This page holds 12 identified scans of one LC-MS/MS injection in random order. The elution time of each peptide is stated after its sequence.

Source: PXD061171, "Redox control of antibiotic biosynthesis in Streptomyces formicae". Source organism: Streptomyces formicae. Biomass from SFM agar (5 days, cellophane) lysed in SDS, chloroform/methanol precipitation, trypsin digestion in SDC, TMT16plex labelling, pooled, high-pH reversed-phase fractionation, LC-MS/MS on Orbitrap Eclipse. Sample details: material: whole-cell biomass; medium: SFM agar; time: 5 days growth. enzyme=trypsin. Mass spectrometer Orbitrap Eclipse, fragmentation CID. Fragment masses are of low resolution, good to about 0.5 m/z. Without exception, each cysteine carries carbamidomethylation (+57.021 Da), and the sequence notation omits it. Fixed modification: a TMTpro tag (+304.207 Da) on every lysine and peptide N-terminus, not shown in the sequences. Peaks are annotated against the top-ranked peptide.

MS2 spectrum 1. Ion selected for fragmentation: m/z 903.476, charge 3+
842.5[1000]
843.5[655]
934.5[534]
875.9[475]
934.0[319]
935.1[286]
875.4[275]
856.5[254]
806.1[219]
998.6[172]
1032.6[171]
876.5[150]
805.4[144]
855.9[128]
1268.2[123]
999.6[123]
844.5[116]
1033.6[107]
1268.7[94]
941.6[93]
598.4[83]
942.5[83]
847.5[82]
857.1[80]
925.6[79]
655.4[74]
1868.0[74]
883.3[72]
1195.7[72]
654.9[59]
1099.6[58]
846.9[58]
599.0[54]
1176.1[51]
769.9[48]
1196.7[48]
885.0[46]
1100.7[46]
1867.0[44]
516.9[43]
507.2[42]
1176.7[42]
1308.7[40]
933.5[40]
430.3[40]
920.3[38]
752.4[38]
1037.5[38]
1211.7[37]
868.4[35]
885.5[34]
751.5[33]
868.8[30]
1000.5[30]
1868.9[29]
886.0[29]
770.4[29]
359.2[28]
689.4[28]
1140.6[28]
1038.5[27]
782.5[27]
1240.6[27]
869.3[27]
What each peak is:
| m/z | ion |
|---|---|
| 359.2 | y3+ +AIR |
| 430.3 | y4+ +A |
| 842.5 | y7+ +PEW |
| 941.6 | y8+ +V |
| 998.6 | y9+ +G |
| 1099.6 | y10+ +T |
| 689.4 | b4+ |
| 933.5 | b6+ +DE |
| 1032.6 | b7+ +V |
| 1195.7 | b8+ +Y |
| 1308.7 | b9+ +L |
| 769.9 | b11++ +DD |
| 805.4 | b12++ +A |
| 855.9 | b13++ +T |
| 1867.0 | b15+ +GV |
| 934.5 | b15++ |
| 1268.7 | y12-NH3+ |
| 875.9 | b14-H2O++ |
| 598.4 | y5-H2O+ or b8++ |
| 843.5 | y7+ 13C |
| 999.6 | y9+ 13C |
| 1033.6 | b7+ 13C |
| 1100.7 | y10+ 13C |
| 1196.7 | b8+ 13C |
Possible identities:
1. IGTIDEVYLDDATGVPEWAAIR (99%)
Recorded at 99.2 min

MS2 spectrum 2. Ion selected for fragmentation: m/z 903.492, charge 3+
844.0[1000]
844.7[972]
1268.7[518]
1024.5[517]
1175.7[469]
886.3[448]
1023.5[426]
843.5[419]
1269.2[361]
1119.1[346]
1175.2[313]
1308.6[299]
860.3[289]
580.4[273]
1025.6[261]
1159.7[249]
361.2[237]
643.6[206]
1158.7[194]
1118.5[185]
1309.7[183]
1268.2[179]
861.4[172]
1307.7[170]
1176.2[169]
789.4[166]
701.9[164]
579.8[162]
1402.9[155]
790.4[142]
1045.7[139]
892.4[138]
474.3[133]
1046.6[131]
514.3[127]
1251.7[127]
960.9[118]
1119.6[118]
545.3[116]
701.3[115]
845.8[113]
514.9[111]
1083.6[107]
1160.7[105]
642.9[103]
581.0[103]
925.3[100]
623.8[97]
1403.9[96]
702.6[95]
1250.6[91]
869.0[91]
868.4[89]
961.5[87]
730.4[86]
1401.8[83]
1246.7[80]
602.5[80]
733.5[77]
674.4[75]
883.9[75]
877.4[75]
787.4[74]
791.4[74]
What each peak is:
| m/z | ion |
|---|---|
| 361.2 | y2+ +WR |
| 474.3 | y3+ +L |
| 545.3 | y4+ +A |
| 674.4 | y5+ +E |
| 789.4 | y6+ +D |
| 860.3 | y7+ +A |
| 1023.5 | y8+ +Y |
| 1250.6 | y10+ +NI |
| 1307.7 | y11+ +G |
| 602.5 | b3+ +ALL |
| 1045.7 | b7+ |
| 1158.7 | b8+ +I |
| 1401.8 | b11+ +SGV |
| 701.3 | b11++ |
| 730.4 | b12++ +G |
| 787.4 | b13++ +N |
| 843.5 | b14++ +I |
| 925.3 | b15++ +Y |
| 960.9 | b16++ +A |
| 1118.5 | y9-H2O+ or b19++ |
| 861.4 | y7+ 13C |
Possible identities:
1. ALLDQSLISGVGNIYADEALWR (99%)
Recorded at 105.2 min

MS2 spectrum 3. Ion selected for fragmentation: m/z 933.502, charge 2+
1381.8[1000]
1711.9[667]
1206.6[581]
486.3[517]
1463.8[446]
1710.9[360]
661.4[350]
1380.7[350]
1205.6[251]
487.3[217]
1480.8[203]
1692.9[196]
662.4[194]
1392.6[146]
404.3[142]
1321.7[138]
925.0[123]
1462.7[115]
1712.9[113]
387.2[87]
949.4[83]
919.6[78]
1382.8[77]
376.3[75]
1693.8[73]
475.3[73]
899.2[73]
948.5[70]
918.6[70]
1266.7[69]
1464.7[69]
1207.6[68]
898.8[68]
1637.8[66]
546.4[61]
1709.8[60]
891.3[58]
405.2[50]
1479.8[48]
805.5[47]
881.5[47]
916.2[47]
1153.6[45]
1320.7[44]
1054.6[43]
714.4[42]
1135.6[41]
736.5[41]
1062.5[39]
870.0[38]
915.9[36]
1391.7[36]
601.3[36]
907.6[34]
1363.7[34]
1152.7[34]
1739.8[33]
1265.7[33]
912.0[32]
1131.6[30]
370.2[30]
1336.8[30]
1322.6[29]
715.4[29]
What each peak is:
| m/z | ion |
|---|---|
| 387.2 | y3+ +PDR |
| 486.3 | y4+ +V |
| 601.3 | y5+ +D |
| 714.4 | y6+ +L |
| 1205.6 | y11+ |
| 1320.7 | y12+ +D |
| 1391.7 | y13+ +A |
| 1462.7 | y14+ +A |
| 404.3 | b1+ +V |
| 475.3 | b2+ +A |
| 546.4 | b3+ +A |
| 661.4 | b4+ +D |
| 805.5 | b6+ +GS |
| 1152.7 | b9+ +FTV |
| 1265.7 | b10+ +L |
| 1380.7 | b11+ +D |
| 1479.8 | b12+ +V |
| 370.2 | y3-NH3+ |
| 1131.6 | y10-NH3+ |
| 1135.6 | b9-NH3+ |
| 1363.7 | b11-NH3+ |
| 376.3 | a1+ |
| 405.2 | b1+ 13C |
| 487.3 | y4+ 13C |
| 662.4 | b4+ 13C |
Possible identities:
1. VAADGSFTVLDVPDR (99%)
Recorded at 79.2 min

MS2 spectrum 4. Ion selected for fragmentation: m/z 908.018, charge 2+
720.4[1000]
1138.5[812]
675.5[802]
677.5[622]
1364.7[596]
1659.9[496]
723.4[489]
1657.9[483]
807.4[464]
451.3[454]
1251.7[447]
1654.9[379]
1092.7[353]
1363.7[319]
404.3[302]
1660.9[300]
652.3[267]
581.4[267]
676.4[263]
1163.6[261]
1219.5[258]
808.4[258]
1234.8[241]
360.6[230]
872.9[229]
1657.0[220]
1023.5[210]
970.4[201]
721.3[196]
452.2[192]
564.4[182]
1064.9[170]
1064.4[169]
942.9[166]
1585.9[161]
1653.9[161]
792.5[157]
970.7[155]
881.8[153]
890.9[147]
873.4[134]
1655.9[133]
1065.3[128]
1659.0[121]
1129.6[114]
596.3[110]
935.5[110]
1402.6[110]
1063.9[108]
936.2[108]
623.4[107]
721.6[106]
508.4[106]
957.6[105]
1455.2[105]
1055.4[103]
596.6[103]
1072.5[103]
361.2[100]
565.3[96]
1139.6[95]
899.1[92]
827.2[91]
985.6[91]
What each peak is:
| m/z | ion |
|---|---|
| 451.3 | y1+ +K |
| 564.4 | y2+ +L |
| 677.5 | y3+ +L |
| 792.5 | y4+ +D |
| 1092.7 | y6+ +WN |
| 1163.6 | y7+ +A |
| 1234.8 | y8+ +A |
| 1363.7 | y9+ +E |
| 581.4 | b2+ +FE |
| 652.3 | b3+ +A |
| 723.4 | b4+ +A |
| 1023.5 | b6+ +WN |
| 1138.5 | b7+ +D |
| 1251.7 | b8+ +L |
| 1364.7 | b9+ +L |
| 899.1 | p-H2O++ |
| 1139.6 | b7+ 13C |
Possible identities:
1. FEAAWNDLLK (99%)
Recorded at 96.9 min

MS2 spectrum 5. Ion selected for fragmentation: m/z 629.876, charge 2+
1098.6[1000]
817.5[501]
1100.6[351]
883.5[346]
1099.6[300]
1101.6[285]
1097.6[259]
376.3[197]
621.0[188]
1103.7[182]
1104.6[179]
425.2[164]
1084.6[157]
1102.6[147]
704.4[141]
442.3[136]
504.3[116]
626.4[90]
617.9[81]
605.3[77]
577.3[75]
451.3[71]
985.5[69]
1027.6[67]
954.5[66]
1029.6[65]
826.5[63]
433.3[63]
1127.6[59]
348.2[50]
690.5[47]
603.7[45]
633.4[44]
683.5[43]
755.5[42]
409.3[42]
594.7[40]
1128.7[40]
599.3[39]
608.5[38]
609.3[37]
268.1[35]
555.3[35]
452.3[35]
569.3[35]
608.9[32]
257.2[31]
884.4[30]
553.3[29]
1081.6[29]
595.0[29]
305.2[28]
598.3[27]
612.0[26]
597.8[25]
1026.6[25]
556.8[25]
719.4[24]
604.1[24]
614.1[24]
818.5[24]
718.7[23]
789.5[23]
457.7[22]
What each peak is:
| m/z | ion |
|---|---|
| 442.3 | y4+ |
| 555.3 | y5+ +L |
| 626.4 | y6+ +A |
| 755.5 | y7+ +E |
| 826.5 | y8+ +A |
| 883.5 | y9+ +G |
| 376.3 | b1+ +A |
| 433.3 | b2+ +G |
| 504.3 | b3+ +A |
| 633.4 | b4+ +E |
| 704.4 | b5+ +A |
| 817.5 | b6+ +L |
| 985.5 | b8+ +PA |
| 1084.6 | b9+ +V |
| 257.2 | y2-NH3+ |
| 425.2 | y4-NH3+ |
| 348.2 | a1+ |
| 605.3 | a4+ |
| 621.0 | p-H2O++ |
| 818.5 | b6+ 13C |
| 884.4 | y9+ 13C |
Possible identities:
1. AGAEALPAVR (99%)
Recorded at 55.8 min

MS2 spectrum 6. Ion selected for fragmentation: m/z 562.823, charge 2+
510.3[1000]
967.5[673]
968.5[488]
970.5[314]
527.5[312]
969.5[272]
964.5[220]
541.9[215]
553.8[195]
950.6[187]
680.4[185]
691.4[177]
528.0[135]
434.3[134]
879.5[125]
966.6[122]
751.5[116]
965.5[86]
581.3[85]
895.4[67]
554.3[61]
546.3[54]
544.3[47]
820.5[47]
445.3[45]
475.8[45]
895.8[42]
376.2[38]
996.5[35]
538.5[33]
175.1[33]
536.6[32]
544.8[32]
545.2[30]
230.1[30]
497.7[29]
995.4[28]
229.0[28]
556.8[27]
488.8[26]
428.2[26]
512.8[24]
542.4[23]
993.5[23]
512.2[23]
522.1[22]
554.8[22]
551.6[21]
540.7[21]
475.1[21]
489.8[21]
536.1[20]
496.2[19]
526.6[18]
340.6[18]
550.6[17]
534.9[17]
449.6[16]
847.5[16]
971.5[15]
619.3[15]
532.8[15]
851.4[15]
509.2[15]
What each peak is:
| m/z | ion |
|---|---|
| 175.1 | y1+ +R |
| 445.3 | y4+ +AQA |
| 544.3 | y5+ +V |
| 691.4 | y6+ +F |
| 434.3 | b1+ +E |
| 581.3 | b2+ +F |
| 680.4 | b3+ +V |
| 751.5 | b4+ +A |
| 879.5 | b5+ +Q |
| 950.6 | b6+ +A |
| 229.0 | y2-NH3+ |
| 428.2 | y4-NH3+ |
| 553.8 | p-H2O++ |
Possible identities:
1. EFVAQAR (99%)
Recorded at 50.1 min

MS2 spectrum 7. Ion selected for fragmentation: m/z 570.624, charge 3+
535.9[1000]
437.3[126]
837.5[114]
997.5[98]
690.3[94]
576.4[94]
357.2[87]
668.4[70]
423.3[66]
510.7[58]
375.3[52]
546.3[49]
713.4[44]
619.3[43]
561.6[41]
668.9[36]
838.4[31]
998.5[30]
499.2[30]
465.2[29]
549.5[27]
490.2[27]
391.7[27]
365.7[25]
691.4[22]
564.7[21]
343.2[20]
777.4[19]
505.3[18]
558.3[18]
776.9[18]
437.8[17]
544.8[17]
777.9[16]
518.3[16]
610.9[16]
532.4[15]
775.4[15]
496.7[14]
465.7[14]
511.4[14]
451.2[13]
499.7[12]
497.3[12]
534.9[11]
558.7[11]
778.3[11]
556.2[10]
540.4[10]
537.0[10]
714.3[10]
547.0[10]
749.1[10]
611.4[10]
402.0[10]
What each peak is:
| m/z | ion |
|---|---|
| 375.3 | y3+ +SLR |
| 619.3 | y5+ +ED |
| 690.3 | y6+ +A |
| 837.5 | y7+ +F |
| 997.5 | y8+ +C |
| 499.2 | y8++ |
| 576.4 | b3+ +VTA |
| 713.4 | b4+ +H |
| 437.3 | b5++ +C |
| 510.7 | b6++ +F |
| 546.3 | b7++ +A |
| 668.4 | b9++ +ED |
| 357.2 | y3-H2O+ or b4++ |
| 564.7 | p-H2O+++ |
| 691.4 | y6+ 13C |
| 714.3 | b4+ 13C |
| 838.4 | y7+ 13C |
| 998.5 | y8+ 13C |
Possible identities:
1. VTAHCFAEDSLR (99%)
Recorded at 56.7 min

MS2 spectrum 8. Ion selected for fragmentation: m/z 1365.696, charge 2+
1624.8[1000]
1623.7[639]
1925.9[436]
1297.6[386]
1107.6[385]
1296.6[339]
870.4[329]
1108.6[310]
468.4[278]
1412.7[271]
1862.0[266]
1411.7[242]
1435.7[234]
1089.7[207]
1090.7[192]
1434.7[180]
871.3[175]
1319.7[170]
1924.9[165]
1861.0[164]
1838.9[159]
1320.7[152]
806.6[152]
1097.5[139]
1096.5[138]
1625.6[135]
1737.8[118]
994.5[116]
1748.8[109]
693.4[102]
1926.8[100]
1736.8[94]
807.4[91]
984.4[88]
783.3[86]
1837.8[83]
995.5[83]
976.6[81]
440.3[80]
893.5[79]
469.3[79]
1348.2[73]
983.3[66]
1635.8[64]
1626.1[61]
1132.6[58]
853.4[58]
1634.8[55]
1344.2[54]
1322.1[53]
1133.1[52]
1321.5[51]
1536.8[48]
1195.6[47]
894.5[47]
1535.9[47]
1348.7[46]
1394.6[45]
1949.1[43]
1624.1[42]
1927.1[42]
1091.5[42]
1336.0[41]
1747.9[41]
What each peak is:
| m/z | ion |
|---|---|
| 783.3 | y7+ |
| 870.4 | y8+ +S |
| 1096.5 | y10+ +LI |
| 1195.6 | y11+ +V |
| 1296.6 | y12+ +T |
| 1411.7 | y13+ +D |
| 1623.7 | y15+ +PD |
| 1736.8 | y16+ +L |
| 1837.8 | y17+ +T |
| 1924.9 | y18+ +S |
| 468.4 | b1+ +Y |
| 693.4 | b3+ +PQ |
| 806.6 | b4+ +I |
| 893.5 | b5+ +S |
| 994.5 | b6+ +T |
| 1107.6 | b7+ +L |
| 1319.7 | b9+ +PD |
| 1434.7 | b10+ +D |
| 1535.9 | b11+ +T |
| 1634.8 | b12+ +V |
| 1747.9 | b13+ +L |
| 1861.0 | b14+ +I |
| 853.4 | y8-NH3+ |
| 1394.6 | y13-NH3+ |
| 976.6 | b6-H2O+ |
| 1089.7 | b7-H2O+ |
| 440.3 | a1+ |
| 469.3 | b1+ 13C |
| 807.4 | b4+ 13C |
| 871.3 | y8+ 13C |
| 894.5 | b5+ 13C |
| 995.5 | b6+ 13C |
| 1108.6 | b7+ 13C |
| 1320.7 | b9+ 13C |
| 1536.8 | b11+ 13C |
| 1635.8 | b12+ 13C |
| 1737.8 | y16+ 13C |
Possible identities:
1. YPQISTLPDDTVLISGGSEDYR (99%)
Recorded at 85.8 min

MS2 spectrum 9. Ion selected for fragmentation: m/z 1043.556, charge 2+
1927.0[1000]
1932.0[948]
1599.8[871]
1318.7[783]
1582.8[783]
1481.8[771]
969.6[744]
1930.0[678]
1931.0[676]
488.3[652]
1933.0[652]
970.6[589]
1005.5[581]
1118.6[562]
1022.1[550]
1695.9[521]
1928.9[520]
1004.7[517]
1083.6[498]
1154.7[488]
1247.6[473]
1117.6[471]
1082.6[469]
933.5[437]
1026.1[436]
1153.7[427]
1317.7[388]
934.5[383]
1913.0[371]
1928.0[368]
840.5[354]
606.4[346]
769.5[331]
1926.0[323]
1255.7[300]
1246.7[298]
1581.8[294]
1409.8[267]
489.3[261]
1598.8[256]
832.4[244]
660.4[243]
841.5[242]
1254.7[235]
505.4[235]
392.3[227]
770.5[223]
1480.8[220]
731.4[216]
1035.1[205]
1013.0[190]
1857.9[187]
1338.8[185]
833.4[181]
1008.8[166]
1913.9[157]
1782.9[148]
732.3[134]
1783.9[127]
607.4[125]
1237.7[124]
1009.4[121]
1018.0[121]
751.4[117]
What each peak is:
| m/z | ion |
|---|---|
| 488.3 | y4+ |
| 660.4 | y6+ +GD |
| 731.4 | y7+ +A |
| 832.4 | y8+ +T |
| 933.5 | y9+ +T |
| 1004.7 | y10+ +A |
| 1117.6 | y11+ +L |
| 1246.7 | y12+ +E |
| 1317.7 | y13+ +A |
| 1480.8 | y14+ +Y |
| 1581.8 | y15+ +T |
| 392.3 | b1+ +S |
| 505.4 | b2+ +L |
| 606.4 | b3+ +T |
| 769.5 | b4+ +Y |
| 840.5 | b5+ +A |
| 969.6 | b6+ +E |
| 1082.6 | b7+ +L |
| 1153.7 | b8+ +A |
| 1254.7 | b9+ +T |
| 1598.8 | b13+ |
| 1782.9 | b15+ +LA |
| 751.4 | b4-H2O+ |
| 1237.7 | b9-NH3+ |
| 1409.8 | b11-NH3+ |
| 489.3 | y4+ 13C |
| 607.4 | b3+ 13C |
| 732.3 | y7+ 13C |
| 841.5 | b5+ 13C |
| 970.6 | b6+ 13C |
| 1783.9 | b15+ 13C |
Possible identities:
1. SLTYAELATTAGDLAER (99%)
Recorded at 85.8 min

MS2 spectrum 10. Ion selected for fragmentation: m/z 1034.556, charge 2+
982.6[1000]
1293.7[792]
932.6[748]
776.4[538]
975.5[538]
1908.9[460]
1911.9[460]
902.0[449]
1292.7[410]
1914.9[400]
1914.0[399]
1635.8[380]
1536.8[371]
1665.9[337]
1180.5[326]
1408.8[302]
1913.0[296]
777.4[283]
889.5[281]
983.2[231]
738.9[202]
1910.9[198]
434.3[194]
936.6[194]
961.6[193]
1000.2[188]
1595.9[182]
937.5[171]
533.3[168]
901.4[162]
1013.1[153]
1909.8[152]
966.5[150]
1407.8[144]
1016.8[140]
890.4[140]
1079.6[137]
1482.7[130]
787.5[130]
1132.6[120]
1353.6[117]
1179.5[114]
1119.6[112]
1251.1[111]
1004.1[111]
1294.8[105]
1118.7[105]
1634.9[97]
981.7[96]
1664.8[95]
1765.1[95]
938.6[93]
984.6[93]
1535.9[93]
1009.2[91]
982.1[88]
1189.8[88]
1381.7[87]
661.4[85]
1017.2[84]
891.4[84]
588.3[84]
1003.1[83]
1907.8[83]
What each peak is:
| m/z | ion |
|---|---|
| 787.5 | y6+ |
| 1179.5 | y9+ +TQY |
| 1292.7 | y10+ +I |
| 1407.8 | y11+ +D |
| 1535.9 | y12+ +Q |
| 1634.9 | y13+ +V |
| 434.3 | b1+ +E |
| 533.3 | b2+ +V |
| 661.4 | b3+ +Q |
| 776.4 | b4+ +D |
| 889.5 | b5+ +I |
| 1118.7 | b7+ +TQ |
| 777.4 | b4+ 13C |
| 890.4 | b5+ 13C |
Possible identities:
1. EVQDITQYAELWLR (99%)
Recorded at 104.1 min

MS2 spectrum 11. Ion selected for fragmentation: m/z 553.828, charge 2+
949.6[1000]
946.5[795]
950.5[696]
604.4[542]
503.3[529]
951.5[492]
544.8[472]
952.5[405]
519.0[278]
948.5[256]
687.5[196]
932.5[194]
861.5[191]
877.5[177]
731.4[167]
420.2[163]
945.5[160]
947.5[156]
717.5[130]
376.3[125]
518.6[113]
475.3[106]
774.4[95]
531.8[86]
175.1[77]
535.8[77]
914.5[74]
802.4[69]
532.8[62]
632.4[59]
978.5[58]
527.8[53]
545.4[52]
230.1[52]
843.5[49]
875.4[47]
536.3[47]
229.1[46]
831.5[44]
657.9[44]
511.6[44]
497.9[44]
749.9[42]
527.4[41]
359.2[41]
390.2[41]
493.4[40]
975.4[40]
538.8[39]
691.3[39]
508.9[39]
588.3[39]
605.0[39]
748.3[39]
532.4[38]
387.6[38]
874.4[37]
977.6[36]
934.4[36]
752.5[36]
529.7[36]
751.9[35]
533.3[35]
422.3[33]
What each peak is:
| m/z | ion |
|---|---|
| 175.1 | y1+ +R |
| 390.2 | y4+ +GSA |
| 503.3 | y5+ +L |
| 632.4 | y6+ +E |
| 731.4 | y7+ +V |
| 376.3 | b1+ +A |
| 475.3 | b2+ +V |
| 604.4 | b3+ +E |
| 717.5 | b4+ +L |
| 774.4 | b5+ +G |
| 861.5 | b6+ +S |
| 932.5 | b7+ +A |
| 229.1 | y2-NH3+ |
| 843.5 | b6-H2O+ |
| 914.5 | b7-H2O+ |
| 544.8 | p-H2O++ |
Possible identities:
1. AVELGSAR (99%)
Recorded at 49.8 min

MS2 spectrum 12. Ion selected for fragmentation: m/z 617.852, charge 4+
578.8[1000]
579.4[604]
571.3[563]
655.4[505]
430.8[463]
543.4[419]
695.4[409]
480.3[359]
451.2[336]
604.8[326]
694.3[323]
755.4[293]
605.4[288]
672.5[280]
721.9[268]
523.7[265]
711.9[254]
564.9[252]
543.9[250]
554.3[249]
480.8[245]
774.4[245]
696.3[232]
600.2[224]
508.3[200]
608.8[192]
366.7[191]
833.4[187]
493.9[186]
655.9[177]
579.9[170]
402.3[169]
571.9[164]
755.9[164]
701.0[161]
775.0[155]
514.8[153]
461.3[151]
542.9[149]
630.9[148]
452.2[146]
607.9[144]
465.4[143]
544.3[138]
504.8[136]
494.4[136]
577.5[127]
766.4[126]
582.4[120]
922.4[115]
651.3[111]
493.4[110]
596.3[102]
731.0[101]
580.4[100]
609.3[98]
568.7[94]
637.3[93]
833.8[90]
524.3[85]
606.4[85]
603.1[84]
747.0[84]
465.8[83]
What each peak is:
| m/z | ion |
|---|---|
| 451.2 | y1+ +K |
| 508.3 | y2+ +G |
| 655.4 | y10++ |
| 711.9 | y11++ +I |
| 755.4 | y12++ +S |
| 833.4 | y14++ +GV |
| 630.9 | b11++ |
| 731.0 | b13++ +TV |
| 774.4 | b14++ +S |
| 571.3 | b10-H2O++ |
Possible identities:
1. DVAAAAGVSITTVSDALNGK (99%)
Recorded at 93.5 min